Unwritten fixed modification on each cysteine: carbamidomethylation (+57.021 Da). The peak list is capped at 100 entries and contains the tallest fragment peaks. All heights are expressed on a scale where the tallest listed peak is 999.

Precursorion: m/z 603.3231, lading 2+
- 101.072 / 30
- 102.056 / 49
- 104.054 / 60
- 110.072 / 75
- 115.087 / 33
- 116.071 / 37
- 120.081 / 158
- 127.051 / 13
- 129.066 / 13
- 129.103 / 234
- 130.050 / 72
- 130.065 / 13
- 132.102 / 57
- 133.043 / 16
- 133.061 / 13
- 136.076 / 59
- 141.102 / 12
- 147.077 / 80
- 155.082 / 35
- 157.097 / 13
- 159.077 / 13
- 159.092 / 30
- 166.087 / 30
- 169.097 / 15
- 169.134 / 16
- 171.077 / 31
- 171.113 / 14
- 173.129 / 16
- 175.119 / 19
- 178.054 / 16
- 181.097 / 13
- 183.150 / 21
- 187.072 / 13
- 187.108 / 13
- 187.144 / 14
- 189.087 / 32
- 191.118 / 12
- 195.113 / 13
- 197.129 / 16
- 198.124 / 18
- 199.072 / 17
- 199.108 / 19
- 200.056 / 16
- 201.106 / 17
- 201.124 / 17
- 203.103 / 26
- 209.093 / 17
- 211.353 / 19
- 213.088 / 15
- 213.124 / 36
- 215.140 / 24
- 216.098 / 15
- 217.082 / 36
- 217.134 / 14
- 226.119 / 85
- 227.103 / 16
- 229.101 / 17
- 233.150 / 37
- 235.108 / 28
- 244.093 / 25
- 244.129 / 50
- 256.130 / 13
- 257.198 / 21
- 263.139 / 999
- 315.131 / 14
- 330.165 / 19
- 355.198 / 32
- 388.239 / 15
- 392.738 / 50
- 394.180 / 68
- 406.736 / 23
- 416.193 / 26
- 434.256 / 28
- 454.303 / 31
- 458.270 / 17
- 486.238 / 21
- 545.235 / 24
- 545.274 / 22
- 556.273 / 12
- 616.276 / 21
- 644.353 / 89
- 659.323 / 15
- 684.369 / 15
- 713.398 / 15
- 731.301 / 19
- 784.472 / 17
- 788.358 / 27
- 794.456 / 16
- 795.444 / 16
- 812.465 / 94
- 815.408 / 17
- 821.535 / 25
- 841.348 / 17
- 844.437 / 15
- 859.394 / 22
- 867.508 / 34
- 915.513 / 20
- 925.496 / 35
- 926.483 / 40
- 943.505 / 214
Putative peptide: KKNSPTGVMPF (confidence 0.99)
Mods: none; Monoisotopic mass: 1204.6274 Da; Precursor error: +3.5 ppm; Share of listed intensity explained: 53%; Backbone bonds with an ion: 6 of 10; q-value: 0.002
What each peak is: 104.054 -> immonium M, 120.081 -> immonium F, 129.103 -> GV-CO internal, 157.097 -> GV internal, 159.077 -> TG internal, 166.087 -> y1+, 171.113 -> PT-CO internal, 181.097 -> PT-H2O internal, 199.108 -> PT internal, 201.106 -> MP-CO internal, 229.101 -> MP internal, 256.130 -> PTG internal, 257.198 -> b2+, 263.139 -> y2+, 355.198 -> PTGV internal, 394.180 -> y3+, 406.736 -> b8++, 458.270 -> b4+, 486.238 -> PTGVM internal, 713.398 -> b7+, 784.472 -> a8+, 794.456 -> b8-H2O+, 795.444 -> b8-NH3+, 812.465 -> b8+, 915.513 -> a9+, 925.496 -> b9-H2O+, 926.483 -> b9-NH3+, 943.505 -> b9+

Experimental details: Sample: Macrostomum lignano. Recorded for this sample: strain: DV1; material: tail tissue; extract: deglycosylated. Proteolysis was carried out with Lys-N. Instrument and fragmentation method: Q Exactive, HCD.